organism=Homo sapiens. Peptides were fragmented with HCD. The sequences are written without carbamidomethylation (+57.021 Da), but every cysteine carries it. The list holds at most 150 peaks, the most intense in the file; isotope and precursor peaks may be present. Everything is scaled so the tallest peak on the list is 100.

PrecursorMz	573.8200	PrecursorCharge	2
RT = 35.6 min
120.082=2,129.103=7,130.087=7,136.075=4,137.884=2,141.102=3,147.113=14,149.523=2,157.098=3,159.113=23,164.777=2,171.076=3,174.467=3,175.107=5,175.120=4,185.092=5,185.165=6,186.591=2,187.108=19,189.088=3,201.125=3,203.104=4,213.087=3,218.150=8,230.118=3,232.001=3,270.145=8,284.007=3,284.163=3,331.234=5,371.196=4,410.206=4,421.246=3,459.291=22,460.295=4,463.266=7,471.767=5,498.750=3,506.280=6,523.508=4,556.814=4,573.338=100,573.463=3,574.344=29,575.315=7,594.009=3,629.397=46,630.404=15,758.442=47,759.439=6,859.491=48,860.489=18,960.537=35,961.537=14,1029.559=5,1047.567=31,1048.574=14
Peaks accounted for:
147.113: y1
218.150: y2
331.234: y3
459.291: y4
629.397: y6
758.442: y7
859.491: y8
960.537: y9
1047.567: y10
187.108: b2
129.103: y1-H2O
130.087: y1-NH3
201.125: y2-NH3
421.246: y8-H2O++
471.767: y9-H2O++
1029.559: y10-H2O
270.145: b3-H2O
371.196: b4-H2O
159.113: a2
171.076: int(ST-H2O)
175.107: int(TT-CO)
185.092: int(TT-H2O)
189.088: int(ST)
203.104: int(TT)
460.295: y4 isotope
630.404: y6 isotope
759.439: y7 isotope
860.489: y8 isotope
961.537: y9 isotope
1048.574: y10 isotope
Possible sequences:
- VSTTEGIQLAK, probability 99%
Modifications: none
Theoretical neutral mass: 1145.6292 Da
Precursor error: -3.3 ppm
Explained intensity: 66%
Cleavages seen: 9 of 10
Precursor neutral mass: 1145.625 Da